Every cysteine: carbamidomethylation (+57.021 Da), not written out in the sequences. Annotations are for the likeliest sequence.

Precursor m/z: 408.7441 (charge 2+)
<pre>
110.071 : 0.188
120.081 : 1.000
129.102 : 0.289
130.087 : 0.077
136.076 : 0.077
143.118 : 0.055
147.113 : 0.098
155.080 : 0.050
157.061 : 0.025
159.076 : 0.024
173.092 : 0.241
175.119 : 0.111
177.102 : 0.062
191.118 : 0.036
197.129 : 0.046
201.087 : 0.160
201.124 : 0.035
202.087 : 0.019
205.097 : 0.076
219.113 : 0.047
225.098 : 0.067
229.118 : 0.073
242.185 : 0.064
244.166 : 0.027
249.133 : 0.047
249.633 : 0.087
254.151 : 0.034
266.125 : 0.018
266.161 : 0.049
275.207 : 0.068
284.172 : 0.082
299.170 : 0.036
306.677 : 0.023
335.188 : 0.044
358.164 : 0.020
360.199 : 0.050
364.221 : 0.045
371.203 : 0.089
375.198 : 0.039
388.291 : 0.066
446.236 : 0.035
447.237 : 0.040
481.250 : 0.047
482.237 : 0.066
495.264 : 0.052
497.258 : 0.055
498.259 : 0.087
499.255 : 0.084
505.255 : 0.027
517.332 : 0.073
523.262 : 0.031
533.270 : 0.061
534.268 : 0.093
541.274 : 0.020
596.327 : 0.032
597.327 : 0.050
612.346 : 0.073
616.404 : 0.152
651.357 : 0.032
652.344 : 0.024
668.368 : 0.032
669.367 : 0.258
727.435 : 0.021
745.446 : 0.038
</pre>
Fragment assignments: 147.113 = y1, 517.332 = y4, 616.404 = y5, 745.446 = y6, 201.087 = b2, 129.102 = y1-H2O, 130.087 = y1-NH3, 242.185 = y2-H2O, 727.435 = y6-H2O, 364.221 = y6-H2O++, 173.092 = a2
Proposed peptide: AEVKELK (0.90)
PTMs: none; Molecular formula: C36H65N9O12; Calculated mass: 815.4753 Da; Precursor error: -2.0 ppm; Share of listed intensity explained: 24%; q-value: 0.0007; Protein match: Next to BRCA1 gene 1 protein (Nbr1, P97432); Residues: 315-321; Measured neutral mass: 815.474 Da

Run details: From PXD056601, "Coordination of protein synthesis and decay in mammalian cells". Origin (species): Mus musculus. Digest: trypsin. Mass spectrometer Orbitrap Exploris 480, fragmentation HCD.